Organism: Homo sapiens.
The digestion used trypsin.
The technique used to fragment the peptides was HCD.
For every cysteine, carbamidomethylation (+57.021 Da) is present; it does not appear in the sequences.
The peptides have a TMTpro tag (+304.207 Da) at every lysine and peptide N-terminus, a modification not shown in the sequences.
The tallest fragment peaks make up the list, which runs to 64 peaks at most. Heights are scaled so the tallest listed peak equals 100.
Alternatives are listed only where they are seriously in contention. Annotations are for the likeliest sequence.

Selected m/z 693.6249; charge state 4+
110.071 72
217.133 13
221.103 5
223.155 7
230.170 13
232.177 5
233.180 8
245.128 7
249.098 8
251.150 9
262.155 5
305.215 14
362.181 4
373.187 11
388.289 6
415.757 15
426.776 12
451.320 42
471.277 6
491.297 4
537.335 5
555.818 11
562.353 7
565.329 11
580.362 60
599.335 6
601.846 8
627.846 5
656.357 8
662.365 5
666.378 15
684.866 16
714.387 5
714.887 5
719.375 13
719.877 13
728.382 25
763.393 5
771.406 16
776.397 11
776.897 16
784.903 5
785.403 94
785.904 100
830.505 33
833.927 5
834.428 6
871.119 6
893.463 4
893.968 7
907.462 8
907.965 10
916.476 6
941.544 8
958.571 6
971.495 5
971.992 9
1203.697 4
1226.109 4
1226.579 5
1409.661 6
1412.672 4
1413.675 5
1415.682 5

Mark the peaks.
Imm-H 110.071 | int. PF-CO 217.133 | int. HL-CO 223.155 | int. PF 245.128 | int. HL 251.150 | whole tag 305.215 | int. PFQ 373.187 | y(4)++ 415.757 | b(2)++ 426.776 | y(1) 451.320 | y(5)-NH3++ 471.277 | b(3)++ 491.297 | b(4)++ 555.818 | y(2)-H2O 562.353 | y(2) 580.362 | b(5)++ 599.335 | y(7)++ 601.846 | b(6)++ 627.846 | b(7)++ 656.357 | b(8)++ 684.866 | b(9)-H2O++ 719.375 | b(9)-H2O++ isotope 719.877 | b(9)++ 728.382 | b(10)-H2O++ 776.397 | b(10)-NH3++ 776.897 | b(10)++ 785.403 | b(10)++ isotope 785.904 | y(4) 830.505 | b(11)++ 833.927 | b(11)++ isotope 834.428 | b(12)++ 907.462 | b(12)++ isotope 907.965 | y(5)-NH3 941.544 | y(5) 958.571 | b(13)++ 971.495 | b(13)++ isotope 971.992

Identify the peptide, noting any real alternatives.
KDEESGGGSNPFQHLEK
Probability correct: 99%